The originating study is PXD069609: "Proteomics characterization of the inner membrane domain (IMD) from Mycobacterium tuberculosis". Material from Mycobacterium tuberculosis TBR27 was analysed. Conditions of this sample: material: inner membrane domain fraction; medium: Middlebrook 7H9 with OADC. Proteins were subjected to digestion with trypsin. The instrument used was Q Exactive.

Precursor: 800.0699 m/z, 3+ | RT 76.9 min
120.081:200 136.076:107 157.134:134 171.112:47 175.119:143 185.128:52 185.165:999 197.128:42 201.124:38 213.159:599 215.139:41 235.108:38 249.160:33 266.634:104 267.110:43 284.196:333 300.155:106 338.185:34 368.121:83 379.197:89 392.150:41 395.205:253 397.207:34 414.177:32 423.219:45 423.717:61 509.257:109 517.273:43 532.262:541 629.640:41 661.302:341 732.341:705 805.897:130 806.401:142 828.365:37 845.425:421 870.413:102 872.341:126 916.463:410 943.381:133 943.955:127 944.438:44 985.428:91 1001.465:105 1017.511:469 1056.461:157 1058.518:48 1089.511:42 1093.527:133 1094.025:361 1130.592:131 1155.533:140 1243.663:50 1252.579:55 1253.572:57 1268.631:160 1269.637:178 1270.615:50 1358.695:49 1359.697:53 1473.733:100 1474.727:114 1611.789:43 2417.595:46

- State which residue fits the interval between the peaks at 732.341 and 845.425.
  Gap 113.084: leucine or isoleucine (L/I), residue mass 113.084.

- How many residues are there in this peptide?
  21 residues long.

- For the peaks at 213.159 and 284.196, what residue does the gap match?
  With a residue mass of 71.037, alanine (A) matches the gap of 71.037.

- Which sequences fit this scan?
    LVALDFEHDDLLTALAEHGYR | firm, 99%

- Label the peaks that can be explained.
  {"120.081": "imm F", "136.076": "imm Y", "157.134": "AL-CO internal", "171.112": "VA internal", "175.119": "y1", "185.128": "AL internal", "185.165": "a2", "197.128": "LT-H2O internal", "213.159": "b2", "215.139": "LT internal", "266.634": "y4 2+", "267.110": "EH internal", "284.196": "b3", "300.155": "ALD internal", "338.185": "y2", "368.121": "HDD internal", "392.150": "DFE internal", "395.205": "y3", "414.177": "FEH internal", "423.219": "y7 2+", "509.257": "y9 2+", "532.262": "y4", "661.302": "y5", "732.341": "y6", "805.897": "y14 2+", "806.401": "y14 2+ iso1", "845.425": "y7", "870.413": "y15 2+", "916.463": "y8", "943.955": "y16 2+", "1001.465": "y17 2+", "1017.511": "y9", "1093.527": "y19 2+", "1130.592": "y10", "1155.533": "b10", "1358.695": "y12", "1359.697": "y12 iso1", "1473.733": "y13", "1474.727": "y13 iso1"}

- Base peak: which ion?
  The m/z 185.165 peak is a2, meaning the first 2 residues (LV), charge 1+, minus CO.

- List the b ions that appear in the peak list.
  b2, b3 and b10.

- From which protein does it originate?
  S-adenosyl-L-methionine-dependent methyltransferase (A4S10_02876, A0A045HDJ9), residues 146 to 166; the same sequence is also encoded elsewhere (other genes: 4).

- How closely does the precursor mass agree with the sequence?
  The error is -3.6 ppm relative to the theoretical m/z of 800.0728.